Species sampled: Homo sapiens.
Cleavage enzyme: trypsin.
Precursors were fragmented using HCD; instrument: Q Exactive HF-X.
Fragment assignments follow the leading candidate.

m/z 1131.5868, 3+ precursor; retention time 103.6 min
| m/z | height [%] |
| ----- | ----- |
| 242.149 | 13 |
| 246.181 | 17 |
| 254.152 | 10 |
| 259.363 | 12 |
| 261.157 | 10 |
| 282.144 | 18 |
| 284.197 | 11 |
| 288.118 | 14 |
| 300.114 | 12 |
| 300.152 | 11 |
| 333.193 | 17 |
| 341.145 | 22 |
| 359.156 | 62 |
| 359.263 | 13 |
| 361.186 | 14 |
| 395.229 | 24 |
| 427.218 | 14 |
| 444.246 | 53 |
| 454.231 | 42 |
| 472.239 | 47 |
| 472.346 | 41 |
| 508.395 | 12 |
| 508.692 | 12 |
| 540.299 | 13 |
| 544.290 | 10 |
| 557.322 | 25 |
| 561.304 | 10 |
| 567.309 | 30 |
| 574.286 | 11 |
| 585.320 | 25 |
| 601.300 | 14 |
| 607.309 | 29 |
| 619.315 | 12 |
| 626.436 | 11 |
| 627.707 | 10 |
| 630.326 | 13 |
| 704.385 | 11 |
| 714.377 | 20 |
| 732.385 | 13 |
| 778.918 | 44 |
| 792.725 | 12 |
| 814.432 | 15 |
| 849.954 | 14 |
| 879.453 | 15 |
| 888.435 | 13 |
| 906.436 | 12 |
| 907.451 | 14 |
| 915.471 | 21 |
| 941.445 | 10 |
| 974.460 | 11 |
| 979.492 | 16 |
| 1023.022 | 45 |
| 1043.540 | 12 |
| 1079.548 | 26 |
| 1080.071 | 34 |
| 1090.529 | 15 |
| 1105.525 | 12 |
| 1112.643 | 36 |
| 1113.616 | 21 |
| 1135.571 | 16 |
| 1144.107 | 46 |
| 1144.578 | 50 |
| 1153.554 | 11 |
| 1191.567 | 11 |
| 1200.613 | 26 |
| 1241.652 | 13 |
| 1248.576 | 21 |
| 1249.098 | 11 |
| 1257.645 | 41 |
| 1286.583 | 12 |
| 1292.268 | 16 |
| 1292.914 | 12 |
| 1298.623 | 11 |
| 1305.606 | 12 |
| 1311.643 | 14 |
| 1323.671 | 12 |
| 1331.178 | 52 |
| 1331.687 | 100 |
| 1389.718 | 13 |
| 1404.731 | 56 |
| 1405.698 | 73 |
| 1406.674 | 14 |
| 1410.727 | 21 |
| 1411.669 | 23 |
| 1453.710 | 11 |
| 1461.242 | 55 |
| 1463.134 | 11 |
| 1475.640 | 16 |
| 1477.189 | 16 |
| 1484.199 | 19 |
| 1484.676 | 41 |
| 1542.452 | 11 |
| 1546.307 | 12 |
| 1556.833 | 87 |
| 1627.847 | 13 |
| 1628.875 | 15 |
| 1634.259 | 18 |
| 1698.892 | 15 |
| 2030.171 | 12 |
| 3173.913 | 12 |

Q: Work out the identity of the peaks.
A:
246.18	y2
261.16	int. LF
282.14	int. EGI-H2O
284.20	int. GIL
288.12	int. TEG
300.15	int. EGI
341.15	b4-H2O
359.16	b4
359.26	y3
454.23	b5-H2O
472.24	b5
472.35	y4
557.32	a6
567.31	b6-H2O
585.32	b6
714.38	b7-H2O
732.39	b7
778.92	y14++
814.43	y15++
849.95	y16++
879.45	b8
915.47	y17++
979.49	y18++
1023.02	y19++
1079.55	y20++
1112.64	y10
1135.57	y21-NH3++
1200.61	y22++
1241.65	y11
1257.65	y23++
1331.18	y24++
1331.69	b12-NH3
1404.73	y25++
1461.24	y26++
1546.31	y28++
1556.83	y14
1627.85	y15
1698.89	y16

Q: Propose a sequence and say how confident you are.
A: ATEGILFFNLELSQMAAPAFEPGRQSDLLVK
P(correct): 0.99

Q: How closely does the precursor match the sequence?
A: The mass error is -3.0 ppm, as the calculated m/z is 1131.5901.

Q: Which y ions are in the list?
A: y2, y3, y4, y10, y11, y14, y15, y16, y17, y18, y19, y20, y22, y23, y24, y25, y26 and y28.

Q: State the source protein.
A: Exosome complex component RRP45 (EXOSC9, Q06265), residues 71 to 101.